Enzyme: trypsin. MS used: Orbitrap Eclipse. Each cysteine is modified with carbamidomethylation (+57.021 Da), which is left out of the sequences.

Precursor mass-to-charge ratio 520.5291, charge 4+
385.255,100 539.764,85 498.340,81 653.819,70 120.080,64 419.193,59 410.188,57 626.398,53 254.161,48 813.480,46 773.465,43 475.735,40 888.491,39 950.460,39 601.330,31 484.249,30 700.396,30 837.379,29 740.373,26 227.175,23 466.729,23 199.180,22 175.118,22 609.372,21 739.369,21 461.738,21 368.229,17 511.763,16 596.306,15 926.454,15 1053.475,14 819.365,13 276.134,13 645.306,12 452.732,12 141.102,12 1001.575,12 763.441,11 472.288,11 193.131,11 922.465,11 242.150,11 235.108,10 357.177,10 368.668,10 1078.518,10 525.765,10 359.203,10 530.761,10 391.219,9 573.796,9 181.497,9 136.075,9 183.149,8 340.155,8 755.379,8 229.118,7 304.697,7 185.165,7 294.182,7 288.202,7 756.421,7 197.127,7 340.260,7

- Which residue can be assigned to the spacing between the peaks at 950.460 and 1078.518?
  Here the gap is 128.058, a match for glutamine (Q) with its residue mass of 128.059.

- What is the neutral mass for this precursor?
  2078.087 Da; that is (m/z − 1.00728) times 4.

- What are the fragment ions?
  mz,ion
175.118,y1 +R
288.202,y2 +I
385.255,y3 +P
193.131,y3^2+
498.340,y4 +L
626.398,y5 +Q
773.465,y6 +F
888.491,y7 +D
1001.575,y8 +L
254.161,b2 +RP
391.219,b3 +H
340.155,b5^2+ +QC
368.668,b6^2+ +G
837.379,b7 +T
419.193,b7^2+
950.460,b8 +I
475.735,b8^2+
1078.518,b9 +Q
539.764,b9^2+
596.306,b10^2+ +L
653.819,b11^2+ +D
368.229,y3-NH3
609.372,y5-NH3
819.365,b7-H2O
410.188,b7-H2O^2+
466.729,b8-H2O^2+
530.761,b9-H2O^2+
645.306,b11-NH3^2+
922.465,a8
229.118,internal LD
242.150,internal IQ
276.134,internal FQ
357.177,internal QLD
120.080,imm(F)

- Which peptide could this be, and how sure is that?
  1. RPHQCGTIQLDFQLPIR - 99%
Looks chimeric with: LLLVEIPSR, 2+, precursor 520.33. Ions: b2 227.175, b3 340.260, y3 359.203, y4 472.288, y5 601.330, y6 700.396, y7 813.480